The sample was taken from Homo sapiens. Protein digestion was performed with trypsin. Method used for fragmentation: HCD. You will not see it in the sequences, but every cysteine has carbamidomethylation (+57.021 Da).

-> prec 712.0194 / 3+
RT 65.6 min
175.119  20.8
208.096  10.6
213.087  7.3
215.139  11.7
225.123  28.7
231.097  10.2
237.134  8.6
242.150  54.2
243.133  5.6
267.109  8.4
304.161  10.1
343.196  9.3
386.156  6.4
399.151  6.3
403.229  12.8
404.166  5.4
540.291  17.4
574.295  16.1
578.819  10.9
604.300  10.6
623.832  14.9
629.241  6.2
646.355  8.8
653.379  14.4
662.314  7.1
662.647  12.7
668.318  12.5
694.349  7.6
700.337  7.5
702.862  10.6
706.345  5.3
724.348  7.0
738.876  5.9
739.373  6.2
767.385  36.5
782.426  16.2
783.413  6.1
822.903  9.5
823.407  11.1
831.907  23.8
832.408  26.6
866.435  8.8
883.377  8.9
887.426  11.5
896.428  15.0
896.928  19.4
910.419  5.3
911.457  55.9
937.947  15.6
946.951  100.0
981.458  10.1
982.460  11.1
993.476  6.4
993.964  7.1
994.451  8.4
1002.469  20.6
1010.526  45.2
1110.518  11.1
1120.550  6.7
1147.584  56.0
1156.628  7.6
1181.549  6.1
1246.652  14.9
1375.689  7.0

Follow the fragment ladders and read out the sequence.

The 3+ precursor at m/z 712.0194 corresponds to a neutral mass of 2133.036 Da.

For the y series, read from the C-terminus and start from water plus a proton (19.018):
y1 175.119: +156.101 = R
y2 304.161: +129.042 = E
y3 403.229: +99.068 = V
y4 540.291: +137.062 = H
y5 653.379: +113.088 = L/I
y7 911.457: +258.078 = tentatively E + E
y8 1010.526: +99.069 = V
y9 1147.584: +137.058 = H
y10 1246.652: +99.068 = V
y11 1375.689: +129.037 = E
The whole peptide (MH+) lies 758.35 above the last y ion, matching an unresolved gap

b ladder as read from the N-terminus, with a proton (1.007) as the base:
b2 242.150: +241.143 = possibly L/I + Q
b3 343.196: +101.046 = T

From b 343.196, y 1375.689 and the neutral mass: 416.17 = an unresolved gap

Combined: [241.143 Da]T[416.17 Da]EVHV[258.078 Da]LHVER. These steps give only the mass of each gap. Read L as L or I.

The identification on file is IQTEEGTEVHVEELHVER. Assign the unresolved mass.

The gap of 241.143 is IQ, calculated 241.143.
The gap of 416.17 is EEGT, calculated 416.154.
The gap of 258.078 is EE, calculated 258.085.
The whole peptide comes to 2133.034 Da, against 2133.036 measured.

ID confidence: 99%
Fragment assignments:
175.119,y_1
213.087,internal-TE-H2O
215.139,internal-EL-CO
225.123,b_2-NH3
231.097,internal-TE
237.134,internal-VH
242.150,b_2
243.133,internal-EL
304.161,y_2
343.196,b_3
403.229,y_3
540.291,y_4
574.295,y_9 2+
623.832,y_10 2+
653.379,y_5
706.345,p-NH3 3+
738.876,y_12 2+
739.373,y_12 2+ isotope
767.385,y_13 2+
822.903,y_14-H2O 2+
823.407,y_14-H2O 2+ isotope
831.907,y_14 2+
832.408,y_14 2+ isotope
887.426,y_15-H2O 2+
896.428,y_15 2+
896.928,y_15 2+ isotope
911.457,y_7
937.947,y_16-H2O 2+
946.951,y_16 2+
1002.469,y_17-NH3 2+
1010.526,y_8
1147.584,y_9
1246.652,y_10
1375.689,y_11